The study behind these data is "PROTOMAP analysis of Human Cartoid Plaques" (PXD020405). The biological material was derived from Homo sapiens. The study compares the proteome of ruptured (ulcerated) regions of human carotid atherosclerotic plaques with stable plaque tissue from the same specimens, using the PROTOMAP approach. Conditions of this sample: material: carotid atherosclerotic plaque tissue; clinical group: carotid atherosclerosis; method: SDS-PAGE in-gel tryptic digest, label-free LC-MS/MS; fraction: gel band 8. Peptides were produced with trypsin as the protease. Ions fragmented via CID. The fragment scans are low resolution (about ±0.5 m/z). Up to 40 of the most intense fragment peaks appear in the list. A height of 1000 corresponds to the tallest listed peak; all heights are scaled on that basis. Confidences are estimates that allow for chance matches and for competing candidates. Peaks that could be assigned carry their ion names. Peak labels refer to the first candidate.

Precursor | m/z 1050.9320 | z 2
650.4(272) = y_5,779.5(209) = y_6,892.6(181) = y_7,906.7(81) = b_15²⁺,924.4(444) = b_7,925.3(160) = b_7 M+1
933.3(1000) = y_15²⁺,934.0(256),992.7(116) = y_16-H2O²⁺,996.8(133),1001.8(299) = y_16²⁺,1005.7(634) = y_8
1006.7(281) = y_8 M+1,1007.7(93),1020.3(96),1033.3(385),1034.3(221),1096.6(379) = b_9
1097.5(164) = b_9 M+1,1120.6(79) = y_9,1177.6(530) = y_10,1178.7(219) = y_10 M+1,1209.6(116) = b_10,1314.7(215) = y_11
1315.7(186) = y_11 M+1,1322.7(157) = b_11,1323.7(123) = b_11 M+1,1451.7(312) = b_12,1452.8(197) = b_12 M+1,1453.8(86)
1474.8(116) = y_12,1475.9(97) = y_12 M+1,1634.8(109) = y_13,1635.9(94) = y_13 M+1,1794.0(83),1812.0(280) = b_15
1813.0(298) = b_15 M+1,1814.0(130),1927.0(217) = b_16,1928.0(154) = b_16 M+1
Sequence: VHTEC[Carbamidomethyl]C[Carbamidomethyl]HGDLLEC[Propionamide]ADDR
Posterior probability: 70%
Neutral mass: 2099.849 Da